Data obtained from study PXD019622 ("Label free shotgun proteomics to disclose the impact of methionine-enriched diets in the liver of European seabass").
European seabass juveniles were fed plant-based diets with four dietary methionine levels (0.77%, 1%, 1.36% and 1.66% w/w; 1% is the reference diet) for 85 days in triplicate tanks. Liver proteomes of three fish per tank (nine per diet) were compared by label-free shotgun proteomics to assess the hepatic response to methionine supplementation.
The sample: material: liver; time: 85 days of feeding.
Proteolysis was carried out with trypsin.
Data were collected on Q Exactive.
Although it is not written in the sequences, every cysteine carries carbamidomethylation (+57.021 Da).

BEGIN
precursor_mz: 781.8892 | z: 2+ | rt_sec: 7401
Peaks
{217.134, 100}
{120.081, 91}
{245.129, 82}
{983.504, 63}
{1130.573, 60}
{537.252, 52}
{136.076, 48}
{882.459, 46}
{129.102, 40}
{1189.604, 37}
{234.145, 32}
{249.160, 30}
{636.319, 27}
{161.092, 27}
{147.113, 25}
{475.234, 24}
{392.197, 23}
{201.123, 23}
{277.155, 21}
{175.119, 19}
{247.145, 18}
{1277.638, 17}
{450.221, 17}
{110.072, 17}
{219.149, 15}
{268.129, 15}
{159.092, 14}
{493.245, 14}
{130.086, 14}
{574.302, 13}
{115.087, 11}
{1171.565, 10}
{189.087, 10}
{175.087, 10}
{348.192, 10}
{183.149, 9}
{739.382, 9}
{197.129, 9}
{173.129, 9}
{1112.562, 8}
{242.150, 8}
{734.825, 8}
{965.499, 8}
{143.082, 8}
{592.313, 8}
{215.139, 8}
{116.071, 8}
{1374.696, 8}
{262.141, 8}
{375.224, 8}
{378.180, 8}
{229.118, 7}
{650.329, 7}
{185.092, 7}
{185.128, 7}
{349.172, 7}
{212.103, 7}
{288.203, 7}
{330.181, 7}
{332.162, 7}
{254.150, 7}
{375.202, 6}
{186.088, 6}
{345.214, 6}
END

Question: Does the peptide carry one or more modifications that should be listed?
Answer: No reportable modification.

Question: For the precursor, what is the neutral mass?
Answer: In daltons, 1561.764, from (m/z − 1.00728) × 2.

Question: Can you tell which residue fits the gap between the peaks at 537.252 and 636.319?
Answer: Gap: 99.067 | Match: valine (V) | Residue mass: 99.068

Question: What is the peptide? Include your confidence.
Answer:
1. TSPFFTVFVSTDSK (99%)

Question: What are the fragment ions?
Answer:
120.081 immonium F
129.102 y1-H2O
130.086 y1-NH3
147.113 y1
161.092 a2
173.129 TV-CO internal
185.092 SP internal
189.087 b2
201.123 TV internal
217.134 PF-CO internal
219.149 VF-CO internal
234.145 y2
245.129 PF internal
247.145 VF internal
268.129 b3-H2O
330.181 FTV-H2O internal
332.162 SPF internal
348.192 FTV internal
349.172 y3
392.197 y7++
450.221 y4
493.245 PFFT internal
537.252 y5
592.313 PFFTV internal
636.319 y6
739.382 PFFTVF internal
882.459 y8
965.499 y9-H2O
983.504 y9
1112.562 y10-H2O
1130.573 y10
1277.638 y11
1374.696 y12